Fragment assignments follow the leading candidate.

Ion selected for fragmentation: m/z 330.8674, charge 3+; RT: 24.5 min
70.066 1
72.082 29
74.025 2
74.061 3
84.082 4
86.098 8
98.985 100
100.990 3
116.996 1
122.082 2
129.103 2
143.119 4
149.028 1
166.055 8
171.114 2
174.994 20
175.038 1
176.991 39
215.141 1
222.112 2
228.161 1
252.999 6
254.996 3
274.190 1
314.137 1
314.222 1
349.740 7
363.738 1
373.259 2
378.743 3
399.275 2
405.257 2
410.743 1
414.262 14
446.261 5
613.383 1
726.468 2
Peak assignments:
ion	m/z
y7++	410.743
b2 +AV	171.114
b4++ +RK	228.161
b6 +SA	613.383
b7 +I	726.468
b7++	363.738
y7-CH4SO++	378.743
a2	143.119
imm V	72.082
imm K-NH3	84.082
imm L/I	86.098
Suggested sequence: AVRKSAIM(ox)V [99%]
Chemical formula: C42H79N13O12S | Precursor error: +11.3 ppm | Matched intensity: 19% | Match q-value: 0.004 | Protein: Peroxisomal acyl-coenzyme A oxidase 1 (ACOX1, Q15067) | Protein positions: 63-71 | Order not fixed by the main ion series: A1-V2, R3-K4, S5-A6, M8-V9

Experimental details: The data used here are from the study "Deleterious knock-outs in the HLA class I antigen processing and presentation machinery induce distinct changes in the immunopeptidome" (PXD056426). The sample under study is from Homo sapiens. Recorded for this sample: strain: HAP1; material: cultured cells; extract: HLA class I immunopeptides (W6/32 immunoprecipitation). These are peptides measured without any protease digest. For these measurements the instrument was Q Exactive HF and fragmentation was done by HCD.